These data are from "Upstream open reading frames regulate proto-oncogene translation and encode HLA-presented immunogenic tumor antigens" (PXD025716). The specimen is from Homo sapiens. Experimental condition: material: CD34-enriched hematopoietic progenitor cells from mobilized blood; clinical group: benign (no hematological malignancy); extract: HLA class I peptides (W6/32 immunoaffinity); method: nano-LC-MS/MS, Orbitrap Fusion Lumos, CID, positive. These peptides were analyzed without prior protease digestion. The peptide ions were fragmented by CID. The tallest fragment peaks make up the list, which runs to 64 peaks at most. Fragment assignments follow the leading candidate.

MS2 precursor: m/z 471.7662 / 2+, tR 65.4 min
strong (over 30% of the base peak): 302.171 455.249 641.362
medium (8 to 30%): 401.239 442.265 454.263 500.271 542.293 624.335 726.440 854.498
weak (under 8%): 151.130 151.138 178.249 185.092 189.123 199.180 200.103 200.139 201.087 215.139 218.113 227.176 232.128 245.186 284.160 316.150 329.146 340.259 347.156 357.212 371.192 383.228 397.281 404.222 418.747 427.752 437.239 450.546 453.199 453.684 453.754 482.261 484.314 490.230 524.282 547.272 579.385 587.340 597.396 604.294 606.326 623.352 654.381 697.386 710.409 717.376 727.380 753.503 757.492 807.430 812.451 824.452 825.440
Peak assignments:
641.362  b6
302.171  y3
401.239  y4
542.293  b5
624.335  b6-NH3
623.352  b6-H2O
524.282  b5-H2O
284.160  y3-H2O
825.440  b8
185.092  PS internal
807.430  b8-H2O
383.228  y4-H2O
697.386  y7-H2O
200.139  a2
Potential peptides:
  NLNSIVPSV - fairly confident, 90%
Elemental formula: C41H71N11O14 | Calculated monoisotopic mass: 941.5182 Da | Precursor mass error: -0.4 ppm | Share of listed intensity explained: 53% | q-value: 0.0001 | Observed mass: 941.518 Da
Likely interfering peptide: LLIGSLEQA/2 at m/z 472.28, with y2 218.113, b2 227.176, b3 340.259, y3 347.156, b4 397.281, b5 484.314, y5 547.272, b6 597.396, y6 604.294, y7 717.376, b7 726.440, b8 854.498